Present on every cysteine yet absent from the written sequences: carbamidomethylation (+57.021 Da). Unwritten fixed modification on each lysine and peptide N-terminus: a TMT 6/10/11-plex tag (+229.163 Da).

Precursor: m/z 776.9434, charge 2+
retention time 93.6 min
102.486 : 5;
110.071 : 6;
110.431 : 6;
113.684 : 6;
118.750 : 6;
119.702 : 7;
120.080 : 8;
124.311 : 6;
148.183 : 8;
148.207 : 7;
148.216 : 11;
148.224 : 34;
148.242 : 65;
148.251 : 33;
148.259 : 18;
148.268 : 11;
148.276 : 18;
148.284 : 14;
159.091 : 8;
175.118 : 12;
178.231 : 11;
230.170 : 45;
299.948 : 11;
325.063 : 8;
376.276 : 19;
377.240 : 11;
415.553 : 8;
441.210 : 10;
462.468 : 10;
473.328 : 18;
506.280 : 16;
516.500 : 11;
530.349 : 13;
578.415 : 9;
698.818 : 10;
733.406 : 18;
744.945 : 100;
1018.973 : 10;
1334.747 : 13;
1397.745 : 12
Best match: FEVQVTM(ox)PK
Estimated confidence: 90%
Alternatives: none found
Formula: C65[13C]8H119N13[15N]2O19S
Theoretical neutral mass: 1551.8736 Da
Cleavages seen: 5 of 8
Protein: Alpha-2-macroglobulin (A2M, A0ABI7YCN6)
Position in protein: 218-226
Observed mass: 1551.872 Da
Fragment matches:
* 744.95 = prec-CH4SO++
* 230.17 = cleaved tag
* 376.28 = y1+
* 733.41 = b4+
* 473.33 = y2+
* 506.28 = b2+
* 377.24 = b1+
* 120.08 = Imm-F

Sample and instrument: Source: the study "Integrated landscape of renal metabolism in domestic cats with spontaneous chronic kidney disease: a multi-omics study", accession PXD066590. Species: Felis catus. Tissue bead-beaten in RIPA, spiked with beta-lactoglobulin, reduced, alkylated, acetone precipitated, trypsin/Lys-C digested, TMT 6-plex labelled, pooled, RP and SCX cleaned; nanoLC-MS/MS on Orbitrap Fusion Lumos, three injections per TMT set. Sample details: material: kidney medulla. Digest: trypsin. Instrument: Orbitrap Fusion Lumos.